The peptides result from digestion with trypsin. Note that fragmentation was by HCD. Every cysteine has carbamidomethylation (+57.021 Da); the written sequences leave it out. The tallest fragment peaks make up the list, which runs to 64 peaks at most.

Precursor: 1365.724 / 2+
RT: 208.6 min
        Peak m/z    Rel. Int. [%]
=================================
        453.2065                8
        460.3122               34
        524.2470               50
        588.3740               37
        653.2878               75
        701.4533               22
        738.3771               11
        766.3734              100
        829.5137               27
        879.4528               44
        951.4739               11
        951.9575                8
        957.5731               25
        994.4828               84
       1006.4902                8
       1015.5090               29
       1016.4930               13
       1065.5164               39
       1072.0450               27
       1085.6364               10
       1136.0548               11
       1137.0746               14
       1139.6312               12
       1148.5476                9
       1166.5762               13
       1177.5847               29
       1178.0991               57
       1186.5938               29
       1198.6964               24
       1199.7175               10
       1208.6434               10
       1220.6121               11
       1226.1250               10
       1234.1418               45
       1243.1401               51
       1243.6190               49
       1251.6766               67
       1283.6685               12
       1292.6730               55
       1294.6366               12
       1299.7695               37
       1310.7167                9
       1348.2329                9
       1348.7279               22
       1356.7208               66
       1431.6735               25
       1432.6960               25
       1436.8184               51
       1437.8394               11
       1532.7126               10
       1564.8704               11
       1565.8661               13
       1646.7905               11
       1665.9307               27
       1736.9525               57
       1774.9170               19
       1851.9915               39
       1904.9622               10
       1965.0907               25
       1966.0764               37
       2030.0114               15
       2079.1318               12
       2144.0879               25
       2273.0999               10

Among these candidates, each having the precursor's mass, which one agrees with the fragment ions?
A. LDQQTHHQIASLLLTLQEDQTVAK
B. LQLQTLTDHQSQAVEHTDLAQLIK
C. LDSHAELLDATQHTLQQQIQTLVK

LDSHAELLDATQHTLQQQIQTLVK, candidate C. b and y ions matched: 2 for A, 1 for B and 35 for C.

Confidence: near certain, 99%
Interpreted peaks: b4+ (453.21); y4+ (460.31); b5+ (524.25); y5+ (588.37); b6+ (653.29); y6+ (701.45); a7+ (738.38); b7+ (766.37); y7+ (829.51); b8+ (879.45); b17++ (951.47); y8+ (957.57); b9+ (994.48); b18-H2O++ (1006.49); b18++ (1015.51); b10+ (1065.52); b19++ (1072.05); y9+ (1085.64); b20++ (1136.05); y20++ (1139.63); b11-H2O+ (1148.55); b11+ (1166.58); b21-H2O++ (1177.58); b21-NH3++ (1178.10); b21++ (1186.59); y10+ (1198.70); b22-H2O++ (1234.14); b22++ (1243.14); y22++ (1251.68); b23-H2O++ (1283.67); b23++ (1292.67); b12+ (1294.64); y11+ (1299.77); parent-H2O++ (1356.72); b13+ (1431.67); y12+ (1436.82); b14+ (1532.71); y13+ (1564.87); y13+ iso1 (1565.87); y14+ (1665.93); y15+ (1736.95); y16+ (1851.99); y17+ (1965.09); b18+ (2030.01)